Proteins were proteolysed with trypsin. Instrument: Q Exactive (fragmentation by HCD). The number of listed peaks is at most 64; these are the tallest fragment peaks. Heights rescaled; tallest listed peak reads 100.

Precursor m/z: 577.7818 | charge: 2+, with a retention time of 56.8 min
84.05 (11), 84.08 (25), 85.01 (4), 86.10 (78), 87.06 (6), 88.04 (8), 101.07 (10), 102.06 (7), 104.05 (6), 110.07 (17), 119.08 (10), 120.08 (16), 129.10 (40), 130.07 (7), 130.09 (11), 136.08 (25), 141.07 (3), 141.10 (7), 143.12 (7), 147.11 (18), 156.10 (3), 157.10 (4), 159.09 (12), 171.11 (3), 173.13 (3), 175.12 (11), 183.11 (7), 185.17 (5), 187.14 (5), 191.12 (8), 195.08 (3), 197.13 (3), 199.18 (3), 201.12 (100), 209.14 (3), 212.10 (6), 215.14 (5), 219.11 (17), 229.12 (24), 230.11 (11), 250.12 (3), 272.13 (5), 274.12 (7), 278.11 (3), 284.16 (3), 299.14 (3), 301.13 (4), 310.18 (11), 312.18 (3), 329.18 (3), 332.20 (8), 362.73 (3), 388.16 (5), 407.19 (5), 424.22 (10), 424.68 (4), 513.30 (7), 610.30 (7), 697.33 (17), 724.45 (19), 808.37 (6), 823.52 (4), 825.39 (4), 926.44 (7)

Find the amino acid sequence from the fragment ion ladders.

The precursor at m/z 577.7818, charge 2+, has a neutral mass of 1153.549 Da.

y ions in order from the C-terminus, measured from water plus a proton (19.018):
y1 147.11: +128.09 = K
y2 310.18: +163.07 = Y
y3 424.22: +114.04 = N
y4 610.30: +186.08 = W
y5 697.33: +87.03 = S
y6 825.39: +128.06 = Q
y7 926.44: +101.05 = T
Going from the last y ion to the whole peptide (MH+): 228.12 = a gap (could be D + L/I, or E + V, in either order)

Putting the steps together: (228.12 Da)TQSWNYK. This is not a full sequence.

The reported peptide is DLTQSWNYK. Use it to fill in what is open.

The gap of 228.12 is DL, calculated 228.111.
Its calculated mass is 1153.540 Da, and the precursor gives 1153.549.

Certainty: 99%
Peak labels: 84.05: imm. Q-NH3, 84.08: imm. K-NH3, 86.10: imm. L/I, 87.06: imm. N, 88.04: a1, 101.07: imm. Q, 129.10: y1-H2O, 130.09: y1-NH3, 136.08: imm. Y, 147.11: y1, 159.09: imm. W, 187.14: LT-CO internal, 197.13: LT-H2O internal, 201.12: a2, 212.10: TQ-H2O internal, 215.14: LT internal, 229.12: b2, 230.11: TQ internal, 250.12: NY-CO internal, 274.12: SW internal, 278.11: NY internal, 301.13: WN internal, 310.18: y2, 388.16: SWN internal, 407.19: y3-NH3, 424.22: y3, 610.30: y4, 697.33: y5, 808.37: y6-NH3, 825.39: y6, 926.44: y7